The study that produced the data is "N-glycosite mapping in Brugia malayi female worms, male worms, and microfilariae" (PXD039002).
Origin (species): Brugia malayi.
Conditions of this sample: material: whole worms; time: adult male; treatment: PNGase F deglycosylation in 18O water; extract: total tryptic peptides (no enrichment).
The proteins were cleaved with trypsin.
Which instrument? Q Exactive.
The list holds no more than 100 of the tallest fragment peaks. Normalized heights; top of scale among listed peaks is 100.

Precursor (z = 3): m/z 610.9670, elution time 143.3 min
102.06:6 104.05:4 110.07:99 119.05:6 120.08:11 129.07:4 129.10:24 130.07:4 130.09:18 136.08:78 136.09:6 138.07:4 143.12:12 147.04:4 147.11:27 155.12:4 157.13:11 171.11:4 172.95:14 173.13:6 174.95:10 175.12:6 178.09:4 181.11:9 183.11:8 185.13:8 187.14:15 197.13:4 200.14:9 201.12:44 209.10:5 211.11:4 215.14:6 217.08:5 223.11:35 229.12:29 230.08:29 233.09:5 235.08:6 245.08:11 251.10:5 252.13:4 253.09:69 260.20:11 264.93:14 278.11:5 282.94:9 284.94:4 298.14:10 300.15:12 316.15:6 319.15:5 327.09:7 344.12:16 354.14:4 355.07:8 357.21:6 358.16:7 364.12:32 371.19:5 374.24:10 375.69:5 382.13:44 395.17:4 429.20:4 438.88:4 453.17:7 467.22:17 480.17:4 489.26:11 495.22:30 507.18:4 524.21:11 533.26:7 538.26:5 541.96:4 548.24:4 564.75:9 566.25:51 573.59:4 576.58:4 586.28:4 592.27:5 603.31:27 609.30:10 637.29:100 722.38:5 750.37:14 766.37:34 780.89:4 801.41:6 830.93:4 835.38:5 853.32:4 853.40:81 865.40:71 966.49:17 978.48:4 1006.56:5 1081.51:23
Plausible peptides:
1) HDEIAAIDISYNDNLK, 99%
Calculated mass: 1829.8796 Da
Precursor mass error: -0.2 ppm
Explained intensity: 82%
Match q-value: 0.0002
Protein match: receptor protein-tyrosine kinase (bma-let-23, A0A0I9N7Q7)
Organism: Brugia malayi
Neutral mass: 1829.879 Da
Residues whose order the peaks leave open: H1-D2
Peaks accounted for:
mz,ion
147.11,y1
260.20,y2
374.24,y3
489.26,y4
603.31,y5
766.37,y6
853.40,y7
966.49,y8
1081.51,y9
253.09,b2
382.13,b3
495.22,b4
566.25,b5
637.29,b6
319.15,b6 2+
750.37,b7
375.69,b7 2+
865.40,b8
978.48,b9
533.26,b10 2+
129.10,y1-H2O
130.09,y1-NH3
357.21,y3-NH3
586.28,y5-NH3
235.08,b2-H2O
364.12,b3-H2O
548.24,b5-H2O
354.14,a3
467.22,a4
538.26,a5
609.30,a6
722.38,a7
157.13,int(IA-CO)
173.13,int(IS-CO)
183.11,int(IS-H2O)
185.13,int(IA)
201.12,int(IS)
217.08,int(DE-CO)
223.11,int(SY-CO)
229.12,int(ID)
230.08,int(ND)
233.09,int(SY-H2O)
245.08,int(DE)
251.10,int(SY)
278.11,int(YN)
298.14,int(DIS-H2O)
300.15,int(AID)
316.15,int(DIS)
344.12,int(NDN)
358.16,int(DEI)
371.19,int(AAID)
429.20,int(DEIA)
480.17,int(SYND)
507.18,int(YNDN)
102.06,imm. E
110.07,imm. H
136.08,imm. Y